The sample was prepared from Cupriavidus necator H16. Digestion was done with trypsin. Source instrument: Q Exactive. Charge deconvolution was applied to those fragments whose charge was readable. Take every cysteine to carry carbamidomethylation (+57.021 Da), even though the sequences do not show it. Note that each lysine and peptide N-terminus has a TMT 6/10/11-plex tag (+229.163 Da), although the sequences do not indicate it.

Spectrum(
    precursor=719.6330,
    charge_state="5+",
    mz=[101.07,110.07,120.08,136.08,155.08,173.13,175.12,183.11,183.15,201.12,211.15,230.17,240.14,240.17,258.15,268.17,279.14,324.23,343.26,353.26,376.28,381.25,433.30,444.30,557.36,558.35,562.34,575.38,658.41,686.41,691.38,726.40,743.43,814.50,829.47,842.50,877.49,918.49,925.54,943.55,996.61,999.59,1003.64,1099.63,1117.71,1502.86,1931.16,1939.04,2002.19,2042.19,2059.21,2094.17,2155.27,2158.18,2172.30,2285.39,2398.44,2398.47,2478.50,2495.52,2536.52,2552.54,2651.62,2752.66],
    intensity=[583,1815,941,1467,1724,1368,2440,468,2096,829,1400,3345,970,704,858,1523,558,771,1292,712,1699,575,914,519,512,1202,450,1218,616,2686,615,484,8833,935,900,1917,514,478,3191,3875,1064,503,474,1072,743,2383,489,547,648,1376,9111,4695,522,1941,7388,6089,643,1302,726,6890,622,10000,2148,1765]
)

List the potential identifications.
1. ITGGQGVTVGPILLGAAKPVHILNPQATTRR | 99%

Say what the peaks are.
| m/z | ion |
|---|---|
| 2552.54 | y22 |
| 2059.21 | y17 |
| 743.43 | b6 |
| 2172.30 | y18 |
| 2495.52 | y21 |
| 2285.39 | y19 |
| 943.55 | b8 |
| 230.17 | intact tag |
| 925.54 | b8-H2O |
| 686.41 | b5 |
| 175.12 | y1 |
| 1502.86 | y13 |
| 183.15 | int PI-CO |
| 842.50 | b7 |
| 110.07 | imm H |
| 2752.66 | y24 |
| 155.08 | int GP |
| 268.17 | int GPI |
| 211.15 | int PI |
| 2042.19 | y17-NH3 |
| 173.13 | int VT-CO |
| 2398.47 | y20 |
| 343.26 | b1 |
| 558.35 | b4 |
| 1099.63 | b10 |
| 240.14 | int GVT-H2O |
| 814.50 | a7 |
| 829.47 | y7 |
| 258.15 | int GVT |
| 201.12 | int VT |
| 324.23 | int PIL |
| 2478.50 | y21-NH3 |
| 2002.19 | y16 |
| 658.41 | a5 |
| 101.07 | imm Q |
| 381.25 | int GPIL |
| 2155.27 | y18-NH3 |
| 444.30 | b2 |
| 557.36 | int GAAK |
| 1931.16 | y15 |
| 726.40 | b6-NH3 |
| 183.11 | int VT-H2O |

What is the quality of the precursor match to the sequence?
The calculated value is m/z 719.6333, and the resulting error is -0.4 ppm.

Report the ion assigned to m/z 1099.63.
The annotation at m/z 1099.63 is b10, which stands for the first 10 residues (ITGGQGVTVG), charge 1+.

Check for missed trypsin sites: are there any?
1, on the C-terminal side of R30.

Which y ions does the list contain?
y1, y7, y13, y15, y16, y17, y18, y19, y20, y21, y22 and y24.